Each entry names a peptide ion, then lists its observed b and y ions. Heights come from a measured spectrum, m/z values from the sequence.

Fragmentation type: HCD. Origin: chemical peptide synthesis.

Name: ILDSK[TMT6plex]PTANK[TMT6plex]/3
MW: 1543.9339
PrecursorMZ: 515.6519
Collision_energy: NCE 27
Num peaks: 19
227.175 31 b2
331.705 1 y4(2+)
342.202 8 b3
376.276 8 y1
380.232 87 y5(2+)
393.750 18 b5(2+)
429.234 2 b4
442.276 3 b6(2+)
490.319 20 y2
492.800 4 b7(2+)
528.319 4 b8(2+)
558.861 12 y6(2+)
561.356 23 y3
602.377 19 y7(2+)
659.890 87 y8(2+)
662.403 11 y4
716.432 16 y9(2+)
759.456 100 y5
786.492 37 b5

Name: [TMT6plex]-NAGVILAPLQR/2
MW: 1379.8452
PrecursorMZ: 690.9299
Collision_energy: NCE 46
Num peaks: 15
175.119 75 y1
303.178 11 y2
344.213 50 b1
415.250 16 b2
416.262 3 y3
472.272 57 b3
513.314 24 y4
571.340 100 b4
584.352 13 y5
684.424 72 b5
697.436 8 y6
797.508 28 b6
810.520 6 y7
868.545 10 b7
966.609 5 y9

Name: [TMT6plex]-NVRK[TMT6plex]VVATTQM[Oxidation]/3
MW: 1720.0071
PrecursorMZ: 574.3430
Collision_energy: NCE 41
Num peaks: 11
166.053 100 y1
294.112 8 y2
344.213 14 b1
443.282 15 b2
478.824 9 b4(2+)
528.358 25 b5(2+)
577.892 52 b6(2+)
613.411 59 b7(2+)
663.935 62 b8(2+)
714.459 50 b9(2+)
778.488 18 b10(2+)

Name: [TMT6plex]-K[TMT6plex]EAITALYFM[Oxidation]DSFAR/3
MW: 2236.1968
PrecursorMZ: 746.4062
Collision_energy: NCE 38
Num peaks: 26
175.119 22 y1
246.156 3 y2
294.218 4 b1(2+)
358.739 37 b2(2+)
393.224 4 y3
394.258 52 b3(2+)
450.800 35 b4(2+)
480.257 47 y4
501.323 67 b5(2+)
536.842 100 b6(2+)
587.428 3 b1
593.384 70 b7(2+)
595.283 10 y5
674.916 30 b8(2+)
716.471 5 b2
742.319 3 y6
748.450 7 b9(2+)
787.508 6 b3
889.387 4 y7
900.592 6 b4
1001.640 5 b5
1052.451 4 y8
1072.677 7 b6
1185.761 5 b7
1236.572 1 y10
1337.620 1 y11

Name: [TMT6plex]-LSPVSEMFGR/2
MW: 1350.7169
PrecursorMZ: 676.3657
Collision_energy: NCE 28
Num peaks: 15
175.119 27 y1
232.140 5 y2
343.254 100 b1
379.209 4 y3
430.286 78 b2
505.242 5 y9(2+)
510.249 61 y4
626.407 19 b4
713.440 13 b5
726.324 11 y6
842.482 63 b6
922.445 73 y8
973.523 41 b7
1009.477 92 y9
1177.612 16 b9

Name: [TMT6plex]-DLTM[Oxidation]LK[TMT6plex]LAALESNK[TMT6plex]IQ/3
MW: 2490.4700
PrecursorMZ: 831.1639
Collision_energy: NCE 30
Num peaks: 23
147.076 11 y1
345.197 50 b1
458.281 13 b2
559.329 16 b3
588.857 39 b6(2+)
617.418 32 y3
645.399 68 b7(2+)
680.917 100 b8(2+)
716.436 100 b9(2+)
731.461 24 y4
772.978 74 b10(2+)
818.493 61 y5
837.022 32 y11(2+)
837.499 95 b11(2+)
881.015 24 b12(2+)
893.564 39 y12(2+)
947.536 58 y6
1017.605 26 y14(2+)
1060.620 55 y7
1074.147 24 y15(2+)
1131.657 68 y8
1202.694 32 y9
1315.778 16 y10

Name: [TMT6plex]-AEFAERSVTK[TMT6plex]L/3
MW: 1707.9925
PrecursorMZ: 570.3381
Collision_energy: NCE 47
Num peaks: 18
132.102 5 y1
301.207 40 b1
430.250 100 b2
466.808 7 y6(2+)
467.253 11 b6(2+)
489.360 31 y2
510.769 5 b7(2+)
560.303 2 b8(2+)
566.848 2 y8(2+)
577.318 73 b3
590.407 45 y3
610.827 3 b9(2+)
640.382 7 y9(2+)
648.355 54 b4
689.476 12 y4
704.904 3 y10(2+)
777.398 26 b5
1220.647 3 b9

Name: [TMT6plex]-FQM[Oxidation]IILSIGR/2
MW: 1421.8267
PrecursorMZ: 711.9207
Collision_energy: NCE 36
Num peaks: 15
175.119 74 y1
232.140 19 y2
345.224 16 y3
377.239 100 b1
432.257 26 y4
505.297 78 b2
545.341 34 y5
658.425 48 y6
765.417 52 b4
771.509 53 y7
878.501 36 b5
918.544 7 y8
991.585 19 b6
1046.603 17 y9
1078.617 17 b7

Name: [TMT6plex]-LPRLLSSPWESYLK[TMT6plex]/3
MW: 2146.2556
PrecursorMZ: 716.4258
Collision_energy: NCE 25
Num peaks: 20
298.708 4 b3(2+)
343.254 22 b1
376.276 45 y1
455.308 5 b6(2+)
489.360 52 y2
498.824 23 b7(2+)
547.350 7 b8(2+)
576.319 28 y7(2+)
619.835 5 y8(2+)
640.390 27 b9(2+)
652.423 23 y3
704.911 100 b10(2+)
739.455 69 y4
748.427 47 b11(2+)
829.959 50 b12(2+)
868.498 19 y5
886.501 33 b13(2+)
903.012 36 y13(2+)
1054.577 9 y6
1151.630 12 y7